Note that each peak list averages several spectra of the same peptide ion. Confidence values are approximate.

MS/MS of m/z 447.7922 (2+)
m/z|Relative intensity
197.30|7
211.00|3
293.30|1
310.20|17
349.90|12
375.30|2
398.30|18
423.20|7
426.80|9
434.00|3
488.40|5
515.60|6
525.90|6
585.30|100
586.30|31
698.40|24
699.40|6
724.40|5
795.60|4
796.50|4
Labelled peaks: y5 585.30; y5 M+1 586.30; y6 698.40; y7^2 398.30; b3 310.20; y6^2 349.90; b2 197.30; y6 M+1 699.40; y4 488.40; y7 795.60; y3 375.30
Possible identities: {"VPIPIISR": "almost certain, 99%"}
Formula: C42H75N11O10; Monoisotopic mass: 893.5698 Da; Matched intensity: 84%; Backbone bonds with an ion: 5 of 7; Source protein: Uncharacterized protein YjiN (yjiN, P39385); Taxon: Escherichia coli; Residues the ladder does not order: I6-R8

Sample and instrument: Species of origin: Escherichia coli. Fragmentation by CID. Fragment masses are of low resolution, good to about 0.5 m/z.